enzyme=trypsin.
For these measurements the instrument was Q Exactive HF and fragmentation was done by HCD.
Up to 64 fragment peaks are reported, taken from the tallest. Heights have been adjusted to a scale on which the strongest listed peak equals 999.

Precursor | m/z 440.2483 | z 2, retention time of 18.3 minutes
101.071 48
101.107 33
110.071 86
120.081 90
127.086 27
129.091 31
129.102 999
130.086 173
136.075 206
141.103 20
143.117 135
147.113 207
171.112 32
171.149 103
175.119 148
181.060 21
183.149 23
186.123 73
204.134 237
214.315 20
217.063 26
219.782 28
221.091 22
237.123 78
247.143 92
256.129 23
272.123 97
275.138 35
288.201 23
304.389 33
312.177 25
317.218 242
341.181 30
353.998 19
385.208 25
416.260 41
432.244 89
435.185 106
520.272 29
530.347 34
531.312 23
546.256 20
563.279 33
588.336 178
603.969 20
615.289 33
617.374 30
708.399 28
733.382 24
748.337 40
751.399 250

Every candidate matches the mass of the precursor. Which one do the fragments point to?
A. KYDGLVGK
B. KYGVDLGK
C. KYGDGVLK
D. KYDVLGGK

It's B: KYGVDLGK.

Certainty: 99%
Marked peaks: a1 = 101.107; y1-H2O = 129.102; y1-NH3 = 130.086; immonium Y = 136.075; y1 = 147.113; y2-H2O = 186.123; y2 = 204.134; internal GVD = 272.123; b2-NH3 = 275.138; y3 = 317.218; internal GVDL = 385.208; y4 = 432.244; internal YGVD = 435.185; y5 = 531.312; b5-NH3 = 546.256; b5 = 563.279; y6 = 588.336; b7 = 733.382; y7 = 751.399